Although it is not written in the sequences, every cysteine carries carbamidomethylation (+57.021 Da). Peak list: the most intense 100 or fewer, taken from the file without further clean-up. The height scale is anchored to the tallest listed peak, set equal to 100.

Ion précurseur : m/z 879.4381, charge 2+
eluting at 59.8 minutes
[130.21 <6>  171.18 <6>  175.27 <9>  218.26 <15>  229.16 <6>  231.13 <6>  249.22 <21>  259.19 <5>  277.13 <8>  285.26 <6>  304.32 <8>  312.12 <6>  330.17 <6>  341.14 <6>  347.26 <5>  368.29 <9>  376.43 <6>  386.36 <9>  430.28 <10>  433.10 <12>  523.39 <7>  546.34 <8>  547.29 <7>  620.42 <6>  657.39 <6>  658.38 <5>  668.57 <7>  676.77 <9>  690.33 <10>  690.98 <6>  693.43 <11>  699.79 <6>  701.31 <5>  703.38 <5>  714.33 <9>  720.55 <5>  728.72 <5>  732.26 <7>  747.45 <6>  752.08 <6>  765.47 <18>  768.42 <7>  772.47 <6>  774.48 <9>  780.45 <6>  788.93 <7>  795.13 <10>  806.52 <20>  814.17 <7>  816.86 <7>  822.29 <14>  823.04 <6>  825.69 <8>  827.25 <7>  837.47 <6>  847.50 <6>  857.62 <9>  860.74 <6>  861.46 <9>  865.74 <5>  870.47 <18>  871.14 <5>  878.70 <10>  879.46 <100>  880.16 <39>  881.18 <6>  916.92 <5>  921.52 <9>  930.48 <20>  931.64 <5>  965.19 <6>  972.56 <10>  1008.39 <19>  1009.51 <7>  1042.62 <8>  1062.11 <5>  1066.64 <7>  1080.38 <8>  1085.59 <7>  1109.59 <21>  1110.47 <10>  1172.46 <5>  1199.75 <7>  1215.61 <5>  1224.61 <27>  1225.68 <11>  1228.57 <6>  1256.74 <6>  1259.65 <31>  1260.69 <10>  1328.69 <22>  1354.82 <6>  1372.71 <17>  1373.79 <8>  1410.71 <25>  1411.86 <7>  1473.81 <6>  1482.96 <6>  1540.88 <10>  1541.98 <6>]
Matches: unidentified

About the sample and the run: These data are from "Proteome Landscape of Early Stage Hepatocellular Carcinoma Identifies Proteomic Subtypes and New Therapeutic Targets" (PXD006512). The sample was taken from Homo sapiens. The proteins underwent trypsin digestion. Instrument and fragmentation method: Orbitrap Fusion, HCD. Expect fragment mass errors of up to 0.5 m/z.